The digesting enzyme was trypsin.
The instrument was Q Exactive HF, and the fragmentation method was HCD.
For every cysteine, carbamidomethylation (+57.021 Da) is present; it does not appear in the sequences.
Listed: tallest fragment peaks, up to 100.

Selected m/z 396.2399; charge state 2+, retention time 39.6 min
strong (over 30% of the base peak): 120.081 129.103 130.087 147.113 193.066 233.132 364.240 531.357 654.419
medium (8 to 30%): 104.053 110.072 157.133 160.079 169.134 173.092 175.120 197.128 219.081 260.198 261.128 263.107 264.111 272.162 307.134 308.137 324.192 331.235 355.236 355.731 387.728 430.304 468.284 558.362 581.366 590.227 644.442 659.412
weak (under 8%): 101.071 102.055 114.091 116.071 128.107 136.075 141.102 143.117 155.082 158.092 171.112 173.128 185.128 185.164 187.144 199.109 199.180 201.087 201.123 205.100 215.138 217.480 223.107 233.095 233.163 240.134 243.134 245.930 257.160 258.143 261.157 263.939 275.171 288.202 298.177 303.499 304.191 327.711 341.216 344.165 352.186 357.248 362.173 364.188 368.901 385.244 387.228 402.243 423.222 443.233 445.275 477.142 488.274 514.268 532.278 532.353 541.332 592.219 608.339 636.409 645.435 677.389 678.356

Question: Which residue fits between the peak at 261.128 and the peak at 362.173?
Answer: The peaks are 101.045 apart, matching threonine (T) with residue mass 101.048.

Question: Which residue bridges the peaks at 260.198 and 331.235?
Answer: Gap 71.037: alanine (A), residue mass 71.037.

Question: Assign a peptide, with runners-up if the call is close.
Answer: M(+15.99)LTVAIK 99%

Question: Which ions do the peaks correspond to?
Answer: y1 at 147.11, y2 at 260.20, y3 at 331.24, y4 at 430.30, y5 at 531.36, y6 at 644.44, b2 at 261.13, b3 at 362.17, b5 at 532.28, y1-H2O at 129.10, y1-NH3 at 130.09, b2-CH4SO at 197.13, b3-CH4SO at 298.18, b3-H2O at 344.17, b4-H2O at 443.23, b5-CH4SO at 468.28, b5-H2O at 514.27, b6-CH4SO at 581.37, a2 at 233.13, p-CH4SO(2+) at 364.24, p-H2O(2+) at 387.23, p-NH3(2+) at 387.73, TVA internal at 272.16, LTVA internal at 385.24, immonium M at 104.05